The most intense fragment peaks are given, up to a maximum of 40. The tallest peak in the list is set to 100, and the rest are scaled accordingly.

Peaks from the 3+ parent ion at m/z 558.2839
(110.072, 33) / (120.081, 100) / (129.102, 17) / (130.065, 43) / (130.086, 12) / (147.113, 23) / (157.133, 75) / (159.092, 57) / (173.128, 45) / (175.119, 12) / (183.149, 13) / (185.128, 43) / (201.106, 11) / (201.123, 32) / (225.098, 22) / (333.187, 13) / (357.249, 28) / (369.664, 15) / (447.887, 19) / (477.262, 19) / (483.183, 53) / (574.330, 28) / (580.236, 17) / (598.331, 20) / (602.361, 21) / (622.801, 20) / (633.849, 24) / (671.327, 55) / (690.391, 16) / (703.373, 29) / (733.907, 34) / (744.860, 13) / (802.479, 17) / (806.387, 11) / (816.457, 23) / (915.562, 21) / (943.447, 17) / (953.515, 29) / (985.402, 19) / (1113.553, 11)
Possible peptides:
  ALFPMGLHC(+57.02)TGMPIK (prob. 99%)
Mods: carbamidomethylation on C9
Precursor mass error: -0.0 ppm
Backbone bonds with an ion: 8 of 14
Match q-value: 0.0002
Measured neutral mass: 1671.830 Da
Interpreted peaks:
(110.072, 33) = imm. H / (120.081, 100) = imm. F / (129.102, 17) = y1-H2O / (130.065, 43) = none / (130.086, 12) = y1-NH3 / (147.113, 23) = y1 / (157.133, 75) = a2 / (159.092, 57) = none / (173.128, 45) = none / (175.119, 12) = none / (183.149, 13) = none / (185.128, 43) = b2 / (201.106, 11) = none / (201.123, 32) = none / (225.098, 22) = none / (333.187, 13) = none / (357.249, 28) = y3 / (369.664, 15) = none / (447.887, 19) = y12(3+) / (477.262, 19) = none / (483.183, 53) = none / (574.330, 28) = none / (580.236, 17) = none / (598.331, 20) = none / (602.361, 21) = none / (622.801, 20) = y11(2+) / (633.849, 24) = none / (671.327, 55) = y12(2+) / (690.391, 16) = none / (703.373, 29) = none / (733.907, 34) = none / (744.860, 13) = y13(2+) / (802.479, 17) = none / (806.387, 11) = y7 / (816.457, 23) = none / (915.562, 21) = none / (943.447, 17) = y8 / (953.515, 29) = none / (985.402, 19) = none / (1113.553, 11) = y10

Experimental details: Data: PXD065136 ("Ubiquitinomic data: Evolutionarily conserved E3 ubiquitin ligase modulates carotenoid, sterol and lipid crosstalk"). The sample material stems from Phaffia rhodozyma. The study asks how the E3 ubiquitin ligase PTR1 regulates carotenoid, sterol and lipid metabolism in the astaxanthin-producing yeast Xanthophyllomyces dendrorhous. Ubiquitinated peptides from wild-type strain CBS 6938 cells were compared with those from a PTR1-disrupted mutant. Experimental condition: strain: CBS 6938; genotype: wild type; material: cells; time: 12 h culture; extract: K-ε-GG ubiquitin remnant peptide enrichment. Protein digestion was performed with trypsin. MS2 spectra: HCD, acquired on Q Exactive HF-X.